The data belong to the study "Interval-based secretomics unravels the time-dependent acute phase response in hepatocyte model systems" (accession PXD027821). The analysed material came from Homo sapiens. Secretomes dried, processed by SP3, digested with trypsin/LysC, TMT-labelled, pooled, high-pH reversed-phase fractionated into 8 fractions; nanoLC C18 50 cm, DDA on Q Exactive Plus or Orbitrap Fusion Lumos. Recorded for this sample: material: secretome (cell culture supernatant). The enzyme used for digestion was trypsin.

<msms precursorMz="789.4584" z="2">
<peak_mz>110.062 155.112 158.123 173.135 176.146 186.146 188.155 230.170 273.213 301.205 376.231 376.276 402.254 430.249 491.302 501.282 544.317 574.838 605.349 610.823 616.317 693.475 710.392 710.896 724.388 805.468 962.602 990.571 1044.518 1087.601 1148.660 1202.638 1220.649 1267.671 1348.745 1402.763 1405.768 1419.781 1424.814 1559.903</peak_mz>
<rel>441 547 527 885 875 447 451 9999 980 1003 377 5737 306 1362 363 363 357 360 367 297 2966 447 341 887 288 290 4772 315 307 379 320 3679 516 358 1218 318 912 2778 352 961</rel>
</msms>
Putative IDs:
  (+229.16)-AEADK(+229.16)NDK(+229.16): 0.99
Error: -0.4 ppm; Explained intensity: 69%; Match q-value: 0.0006; Neutral mass: 1576.902 Da; Order not shown by the fragments: none
Fragment ions:
| m/z | ion |
|---|---|
| 230.170 | cleaved tag |
| 273.213 | a1+ |
| 301.205 | b1+ |
| 376.276 | y1+ |
| 402.254 | a2+ |
| 430.249 | b2+ |
| 491.302 | y2+ |
| 501.282 | b3+ |
| 544.317 | b6++ |
| 574.838 | y6++ |
| 605.349 | y3+ |
| 616.317 | b4+ |
| 962.602 | y4+ |
| 1087.601 | b6+ |
| 1148.660 | y6+ |
| 1202.638 | b7+ |